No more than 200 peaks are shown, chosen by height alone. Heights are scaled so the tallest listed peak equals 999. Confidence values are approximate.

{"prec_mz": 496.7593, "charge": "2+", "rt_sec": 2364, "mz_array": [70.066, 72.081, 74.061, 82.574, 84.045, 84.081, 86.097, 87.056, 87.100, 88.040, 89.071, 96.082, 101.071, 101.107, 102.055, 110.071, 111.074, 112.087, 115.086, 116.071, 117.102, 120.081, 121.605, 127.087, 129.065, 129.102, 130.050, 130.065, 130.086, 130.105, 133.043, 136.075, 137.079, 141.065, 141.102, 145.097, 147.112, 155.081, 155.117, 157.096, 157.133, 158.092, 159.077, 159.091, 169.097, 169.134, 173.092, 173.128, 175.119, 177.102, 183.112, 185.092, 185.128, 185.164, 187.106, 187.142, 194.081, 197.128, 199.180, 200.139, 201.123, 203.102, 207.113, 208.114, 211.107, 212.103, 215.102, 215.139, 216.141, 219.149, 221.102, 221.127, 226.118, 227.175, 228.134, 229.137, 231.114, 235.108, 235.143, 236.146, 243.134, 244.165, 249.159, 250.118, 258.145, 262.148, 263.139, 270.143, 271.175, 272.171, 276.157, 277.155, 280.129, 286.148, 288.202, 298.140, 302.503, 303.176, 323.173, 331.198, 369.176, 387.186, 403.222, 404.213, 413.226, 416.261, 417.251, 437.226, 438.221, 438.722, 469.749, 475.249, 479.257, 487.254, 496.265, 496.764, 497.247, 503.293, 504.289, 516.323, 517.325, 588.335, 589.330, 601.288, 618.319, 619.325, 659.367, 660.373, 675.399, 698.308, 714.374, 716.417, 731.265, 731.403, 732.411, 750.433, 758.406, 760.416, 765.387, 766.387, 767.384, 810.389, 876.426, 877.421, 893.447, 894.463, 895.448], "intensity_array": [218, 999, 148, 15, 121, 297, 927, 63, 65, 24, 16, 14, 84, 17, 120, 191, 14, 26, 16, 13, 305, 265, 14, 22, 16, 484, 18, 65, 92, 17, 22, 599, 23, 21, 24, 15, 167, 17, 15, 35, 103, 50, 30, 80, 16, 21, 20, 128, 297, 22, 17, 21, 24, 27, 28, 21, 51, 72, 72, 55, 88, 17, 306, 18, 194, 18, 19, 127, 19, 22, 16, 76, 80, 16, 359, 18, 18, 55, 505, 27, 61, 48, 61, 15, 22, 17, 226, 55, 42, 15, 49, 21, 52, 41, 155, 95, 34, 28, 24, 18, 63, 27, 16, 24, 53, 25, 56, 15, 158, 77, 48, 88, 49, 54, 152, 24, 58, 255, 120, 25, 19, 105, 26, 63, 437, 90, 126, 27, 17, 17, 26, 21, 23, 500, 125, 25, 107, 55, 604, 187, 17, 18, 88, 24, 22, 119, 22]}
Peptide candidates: {"VQFDSLQR": "99%"}
PTMs: none; Bond coverage: 7 of 7; Observed mass: 991.504 Da
Peak annotations:
72.081	Imm-V
84.045	Imm-Q-NH3
86.097	Imm-L/I
87.100	Imm-L/I M+1
88.040	Imm-D
101.071	Imm-Q
112.087	Imm-R-NH3
120.081	Imm-F
158.092	y1-NH3
175.119	y1
200.139	a2
211.107	b2-NH3
228.134	b2
229.137	b2 M+1
286.148	y2-NH3
303.176	y2
416.261	y3
438.221	y7-H2O^2+
438.722	y7-H2O^2+ M+1
496.764	precursor^2+
503.293	y4
601.288	y5-NH3
618.319	y5
619.325	y5 M+1
765.387	y6
766.387	y6 M+1
767.384	y6 M+2
876.426	y7-NH3
893.447	y7

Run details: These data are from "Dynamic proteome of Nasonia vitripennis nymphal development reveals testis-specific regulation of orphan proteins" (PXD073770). Biological source: Nasonia vitripennis. Peptides were produced with trypsin as the protease. Instrument of acquisition: Q Exactive HF.